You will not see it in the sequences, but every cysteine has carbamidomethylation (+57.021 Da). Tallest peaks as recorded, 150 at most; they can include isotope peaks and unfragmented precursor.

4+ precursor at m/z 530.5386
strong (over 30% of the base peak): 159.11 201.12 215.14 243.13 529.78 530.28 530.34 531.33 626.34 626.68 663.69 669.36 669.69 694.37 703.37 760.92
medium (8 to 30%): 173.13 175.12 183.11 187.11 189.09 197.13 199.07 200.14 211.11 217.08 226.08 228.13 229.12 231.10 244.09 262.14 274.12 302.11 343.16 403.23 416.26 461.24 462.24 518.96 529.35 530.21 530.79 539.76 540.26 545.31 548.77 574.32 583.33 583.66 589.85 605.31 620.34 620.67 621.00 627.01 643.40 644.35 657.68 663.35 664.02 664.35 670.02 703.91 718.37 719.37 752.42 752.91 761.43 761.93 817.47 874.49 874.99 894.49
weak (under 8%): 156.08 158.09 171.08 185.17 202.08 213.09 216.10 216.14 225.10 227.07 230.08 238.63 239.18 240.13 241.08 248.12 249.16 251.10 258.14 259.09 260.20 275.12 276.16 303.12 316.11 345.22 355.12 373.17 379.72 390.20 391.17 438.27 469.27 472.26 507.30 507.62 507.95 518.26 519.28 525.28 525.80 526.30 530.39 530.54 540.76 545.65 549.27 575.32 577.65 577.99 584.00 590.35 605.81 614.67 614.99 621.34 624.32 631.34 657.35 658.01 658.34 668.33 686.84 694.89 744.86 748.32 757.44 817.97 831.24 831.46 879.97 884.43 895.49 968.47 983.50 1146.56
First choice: LEENIDNIKRNHNLALGR 99%
PTMs: none; Elemental formula: C89H151N31O29; Theoretical neutral mass: 2118.1294 Da; Explained intensity: 31%; Bonds covered: 12 of 17; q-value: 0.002; Precursor neutral mass: 2118.125 Da
Peak identities: y1 at 175.12 | y3 at 345.22 | y4 at 416.26 | y8 at 894.49 | y9^2 at 525.80 | y10^2 at 589.85 | y12^3 at 469.27 | y13^2 at 760.92 | y13^3 at 507.62 | y14^2 at 817.47 | y14^3 at 545.31 | y15^2 at 874.49 | y15^3 at 583.33 | y16^3 at 626.34 | y17^3 at 669.36 | b2 at 243.13 | y1-17 at 158.09 | y12-17^2 at 694.89 | y13-17^2 at 752.42 | a2 at 215.14 | internal-NID at 343.16 | a2 isotope at 216.14 | y13^3 isotope at 507.95 | y9^2 isotope at 526.30 | y14^3 isotope at 545.65 | y15^3 isotope at 583.66 | y15^3 2nd isotope at 584.00 | y10^2 isotope at 590.35 | y16^3 isotope at 626.68 | y16^3 2nd isotope at 627.01 | y17^3 isotope at 669.69 | y17^3 2nd isotope at 670.02 | y13-17^2 isotope at 752.91 | y13^2 isotope at 761.43 | y13^2 2nd isotope at 761.93 | y15^2 isotope at 874.99 | y8 isotope at 895.49

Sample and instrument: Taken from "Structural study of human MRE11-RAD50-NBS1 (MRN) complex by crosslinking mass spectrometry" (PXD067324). Species sampled: Homo sapiens. Conditions of this sample: material: purified recombinant MRN complex with ATM and DNA; strain: Expi293F (expression host); treatment: BS3 crosslinking with 80 bp dsDNA, ATP and ATM; extract: in-gel trypsin digest. Protein digestion was performed with trypsin. Data were collected on Orbitrap Exploris 480. Note that fragments of known charge are reported as if singly charged.